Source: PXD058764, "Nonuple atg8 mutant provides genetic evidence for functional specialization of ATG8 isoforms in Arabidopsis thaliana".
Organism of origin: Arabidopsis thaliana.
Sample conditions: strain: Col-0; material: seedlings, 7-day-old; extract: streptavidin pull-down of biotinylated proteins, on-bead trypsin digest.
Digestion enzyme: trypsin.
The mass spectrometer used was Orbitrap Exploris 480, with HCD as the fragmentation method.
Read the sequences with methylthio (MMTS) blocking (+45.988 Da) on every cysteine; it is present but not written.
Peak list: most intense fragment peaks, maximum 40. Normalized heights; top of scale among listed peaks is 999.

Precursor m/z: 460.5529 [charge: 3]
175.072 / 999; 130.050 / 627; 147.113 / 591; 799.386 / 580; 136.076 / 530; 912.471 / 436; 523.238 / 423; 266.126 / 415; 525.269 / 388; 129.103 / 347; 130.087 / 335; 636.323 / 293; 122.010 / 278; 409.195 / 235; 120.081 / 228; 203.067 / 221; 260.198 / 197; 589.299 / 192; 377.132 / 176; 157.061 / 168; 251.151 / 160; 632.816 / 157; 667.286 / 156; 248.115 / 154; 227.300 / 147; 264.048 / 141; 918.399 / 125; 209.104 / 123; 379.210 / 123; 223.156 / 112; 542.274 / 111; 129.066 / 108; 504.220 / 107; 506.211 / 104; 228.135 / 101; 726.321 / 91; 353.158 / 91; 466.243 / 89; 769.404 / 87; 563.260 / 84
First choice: DSGAHLYLNCLK, near certain
Modifications: only the fixed ones
Molecular formula: C59H94N16O18S2
Theoretical neutral mass: 1378.6373 Da
Error: -0.3 ppm
Share of listed intensity explained: 77%
Cleavages seen: 10 of 11
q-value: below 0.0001
Neutral mass: 1378.637 Da
Order not fixed by the main ion series: G3-A4
Peak annotations: 147.113 y1, 260.198 y2, 409.195 y3, 523.238 y4, 636.323 y5, 799.386 y6, 912.471 y7, 525.269 y8^2, 589.299 y10^2, 632.816 y11^2, 203.067 b2, 129.103 y1-H2O, 130.087 y1-NH3, 506.211 y4-NH3, 563.260 b6-H2O, 726.321 b7-H2O, 175.072 a2, 129.066 internal GA, 209.104 internal AH, 223.156 internal HL-CO, 228.135 internal LN, 251.151 internal HL, 264.048 internal NC, 266.126 internal GAH, 353.158 internal SGAH, 377.132 internal LNC, 379.210 internal GAHL, 136.076 Imm-Y